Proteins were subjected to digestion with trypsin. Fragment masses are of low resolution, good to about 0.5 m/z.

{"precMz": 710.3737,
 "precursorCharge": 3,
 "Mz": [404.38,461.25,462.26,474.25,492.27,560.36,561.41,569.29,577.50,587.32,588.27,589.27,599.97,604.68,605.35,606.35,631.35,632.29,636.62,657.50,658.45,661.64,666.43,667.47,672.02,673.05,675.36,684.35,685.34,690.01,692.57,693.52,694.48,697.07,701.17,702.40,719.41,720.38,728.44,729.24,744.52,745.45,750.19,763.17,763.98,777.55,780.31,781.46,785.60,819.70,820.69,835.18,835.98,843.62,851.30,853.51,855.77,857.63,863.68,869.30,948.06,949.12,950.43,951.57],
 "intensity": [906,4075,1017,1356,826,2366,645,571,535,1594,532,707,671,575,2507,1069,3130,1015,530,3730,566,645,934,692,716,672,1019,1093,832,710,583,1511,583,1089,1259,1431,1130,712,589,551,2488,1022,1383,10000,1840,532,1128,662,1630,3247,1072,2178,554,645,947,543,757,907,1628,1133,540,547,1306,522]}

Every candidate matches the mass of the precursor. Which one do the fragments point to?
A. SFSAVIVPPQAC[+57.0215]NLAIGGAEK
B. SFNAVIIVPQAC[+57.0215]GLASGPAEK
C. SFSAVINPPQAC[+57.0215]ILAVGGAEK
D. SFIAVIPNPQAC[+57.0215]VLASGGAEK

The peptide is SFSAVINPPQAC[+57.0215]ILAVGGAEK (C). Ion types: b and y; matched: 8 for A, 6 for B, 14 for C and 8 for D.

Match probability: 99%
Peak labels:
y15 2+	763.17
y5	461.25
y13 2+	657.50
y16 2+	819.70
y7	631.35
b6	605.35
y8	744.52
y6	560.36
b16 2+	835.18
b15 2+	785.60
b17 2+	863.68
b6-H2O	587.32
b13 2+	693.52
b7-NH3	702.40
b14 2+	750.19
b5-H2O	474.25
y17 2+	869.30
b7	719.41
b13-H2O 2+	684.35
b6 isotope	606.35
y8 isotope	745.45
y5 isotope	462.26
y7 isotope	632.29
y9	857.63
y4	404.38
b5	492.27
y6 isotope	561.41
y19 2+	948.06
b6-H2O isotope	588.27